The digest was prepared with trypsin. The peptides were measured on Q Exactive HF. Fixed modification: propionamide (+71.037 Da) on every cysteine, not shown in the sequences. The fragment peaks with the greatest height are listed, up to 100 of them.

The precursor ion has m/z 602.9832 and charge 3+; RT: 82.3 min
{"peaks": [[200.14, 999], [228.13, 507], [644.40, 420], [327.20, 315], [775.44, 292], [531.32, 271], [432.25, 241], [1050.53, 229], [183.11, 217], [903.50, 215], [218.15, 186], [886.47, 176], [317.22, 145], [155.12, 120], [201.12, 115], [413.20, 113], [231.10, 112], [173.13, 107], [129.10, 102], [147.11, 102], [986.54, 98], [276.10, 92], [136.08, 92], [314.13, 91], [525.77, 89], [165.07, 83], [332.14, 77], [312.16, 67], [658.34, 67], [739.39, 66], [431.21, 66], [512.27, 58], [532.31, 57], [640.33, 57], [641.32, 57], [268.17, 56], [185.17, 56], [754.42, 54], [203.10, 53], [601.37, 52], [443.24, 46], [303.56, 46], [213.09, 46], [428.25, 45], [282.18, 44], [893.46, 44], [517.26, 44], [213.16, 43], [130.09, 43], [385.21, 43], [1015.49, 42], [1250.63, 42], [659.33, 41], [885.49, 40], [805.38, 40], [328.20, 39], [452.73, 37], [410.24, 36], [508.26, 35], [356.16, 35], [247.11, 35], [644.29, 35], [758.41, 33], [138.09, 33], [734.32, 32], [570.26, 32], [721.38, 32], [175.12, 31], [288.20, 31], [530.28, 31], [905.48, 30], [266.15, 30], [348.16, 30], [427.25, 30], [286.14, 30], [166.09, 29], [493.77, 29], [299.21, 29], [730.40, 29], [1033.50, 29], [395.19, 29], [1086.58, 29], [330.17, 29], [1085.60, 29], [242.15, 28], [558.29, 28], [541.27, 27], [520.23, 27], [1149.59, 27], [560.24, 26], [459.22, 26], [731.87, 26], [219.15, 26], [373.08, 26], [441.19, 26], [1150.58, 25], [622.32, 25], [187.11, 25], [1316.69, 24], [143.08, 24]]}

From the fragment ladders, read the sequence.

The precursor sits at m/z 602.9832 with charge 3+, so the neutral mass is 1805.928 Da.

y series (read from the C-terminus; start 19.018, water plus a proton):
y1 147.11: +128.09 = K
y2 218.15: +71.04 = A
y3 317.22: +99.07 = V
y4 432.25: +115.03 = D
y5 531.32: +99.07 = V
y6 644.40: +113.08 = L/I
y7 775.44: +131.04 = M
y8 903.50: +128.06 = Q
y9 1050.53: +147.03 = M(+15.99)
y10 1149.59: +99.06 = V
Difference between MH+ and the last y ion: 657.35 = an unassigned stretch

b ions in order from the N-terminus, measured from a proton (1.007):
b2 228.13: +227.12 = a gap, perhaps A + R, or L/I + N, or Q + V
b3 327.20: +99.07 = V
b4 428.25: +101.05 = T
b6 658.34: +230.09 = a gap, perhaps E + T, or M + V

These steps get as far as <227.12>VT<230.09>VM(ox)QMLVDVAK, leaving the gaps open. Mass does not tell L from I, so L stands for either.

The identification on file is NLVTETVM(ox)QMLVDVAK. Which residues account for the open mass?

NL weighs 227.127, for the gap of 227.12.
ET weighs 230.090, for the gap of 230.09.
Peptide mass: 1805.927 Da (calculated).

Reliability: very high, 99%
Assigned peaks: 147.11 is y1, 218.15 is y2, 317.22 is y3, 432.25 is y4, 531.32 is y5, 644.40 is y6, 775.44 is y7, 903.50 is y8, 1050.53 is y9, 525.77 is y9^2, 1149.59 is y10, 228.13 is b2, 327.20 is b3, 428.25 is b4, 658.34 is b6, 129.10 is y1-H2O, 130.09 is y1-NH3, 201.12 is y2-NH3, 758.41 is y7-NH3, 885.49 is y8-H2O, 886.47 is y8-NH3, 443.24 is y8-H2O^2, 1033.50 is y9-NH3, 493.77 is y9-CH4SO^2, 517.26 is y9-NH3^2, 1085.60 is y10-CH4SO, 731.87 is y13-H2O^2, 410.24 is b4-H2O, 640.33 is b6-H2O, 641.32 is b6-NH3, 739.39 is b7-H2O, 200.14 is a2, 299.21 is a3, 185.17 is LV-CO internal, 203.10 is TE-CO internal, 213.09 is TE-H2O internal, 213.16 is LV internal, 231.10 is TE internal, 247.11 is VM(ox) internal, 276.10 is M(ox)Q internal, 286.14 is DVA internal, 314.13 is TET-H2O internal, 332.14 is TET internal, 348.16 is TVM(ox) internal, 385.21 is VDVA internal, 431.21 is VTET internal, 520.23 is M(ox)QML internal